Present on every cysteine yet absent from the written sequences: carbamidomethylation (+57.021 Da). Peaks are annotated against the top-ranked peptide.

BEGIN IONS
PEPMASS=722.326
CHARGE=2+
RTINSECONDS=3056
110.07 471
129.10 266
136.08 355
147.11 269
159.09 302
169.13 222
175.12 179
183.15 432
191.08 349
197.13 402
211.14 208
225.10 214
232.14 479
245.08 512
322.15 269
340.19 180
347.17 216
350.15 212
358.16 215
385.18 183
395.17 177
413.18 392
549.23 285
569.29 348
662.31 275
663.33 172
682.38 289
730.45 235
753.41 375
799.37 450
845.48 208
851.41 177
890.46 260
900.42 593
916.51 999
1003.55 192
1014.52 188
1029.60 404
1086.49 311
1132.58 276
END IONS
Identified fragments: {"175.12": "y1", "232.14": "y2", "347.17": "y3", "549.23": "y5", "662.31": "y6", "799.37": "y7", "900.42": "y8", "1086.49": "y9", "245.08": "b2", "358.16": "b3", "110.07": "imm H", "159.09": "imm W"}
Ranked matches:
#1 DEIWTHISDDGR (99%)
Chemical formula: C61H90N18O23 | Theoretical neutral mass: 1442.6426 Da | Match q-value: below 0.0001 | Species: Drosophila melanogaster | Order not shown by the fragments: D1-E2, S8-D9
Probably mixed in: LTTNNFALGYTTK, 2+, precursor 722.38. Ions: y1 147.11, y5 569.29, y6 682.38, y7 753.41, y9 1014.52

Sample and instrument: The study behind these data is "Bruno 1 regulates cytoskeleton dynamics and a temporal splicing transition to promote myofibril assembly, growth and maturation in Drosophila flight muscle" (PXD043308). Organism: Drosophila melanogaster. Recorded for this sample: material: flight muscle. The digesting enzyme was trypsin. Acquisition: HCD on Q Exactive HF.